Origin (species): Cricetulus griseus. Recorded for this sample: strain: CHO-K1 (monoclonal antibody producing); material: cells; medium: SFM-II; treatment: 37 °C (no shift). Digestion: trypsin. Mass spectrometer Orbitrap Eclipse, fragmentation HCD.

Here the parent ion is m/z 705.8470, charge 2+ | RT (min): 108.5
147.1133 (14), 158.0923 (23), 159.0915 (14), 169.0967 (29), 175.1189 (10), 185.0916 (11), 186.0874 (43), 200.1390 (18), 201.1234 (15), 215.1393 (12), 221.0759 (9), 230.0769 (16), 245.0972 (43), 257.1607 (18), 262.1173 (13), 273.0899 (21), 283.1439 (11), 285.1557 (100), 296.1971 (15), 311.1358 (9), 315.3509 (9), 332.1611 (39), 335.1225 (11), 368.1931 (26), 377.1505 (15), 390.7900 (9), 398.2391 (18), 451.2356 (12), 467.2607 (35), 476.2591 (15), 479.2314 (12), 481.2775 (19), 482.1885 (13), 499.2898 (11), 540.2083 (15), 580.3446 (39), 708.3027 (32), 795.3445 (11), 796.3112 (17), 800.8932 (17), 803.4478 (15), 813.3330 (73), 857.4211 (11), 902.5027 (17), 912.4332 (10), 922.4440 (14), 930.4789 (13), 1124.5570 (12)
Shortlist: {"NAVITVPAYFNDS": "99%"}
Modified residues: none | Molecular formula: C64H95N15O21 | Calculated mass: 1409.6827 Da | Mass error: -2.3 ppm | Matched intensity: 60% | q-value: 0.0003 | Order not fixed by the main ion series: N1-A2, P7-Y9, D12-S13
Assigned peaks: y2 +DS 221.08, y3 +N 335.12, y4 +F 482.19, y7 +PAY 813.33, b2 +NA 186.09, b3 +V 285.16, b4 +I 398.24, b5 +T 499.29, y7-H2O 795.34, y7-NH3 796.31, b5-H2O 481.28, b6-H2O 580.34, a2 158.09, a3 257.16, int PA 169.10, int TV 201.12, int IT 215.14, int ND 230.08, int FN 262.12, int PAY 332.16, int PAYF 479.23, int YFND 540.21, int PAYFND 708.30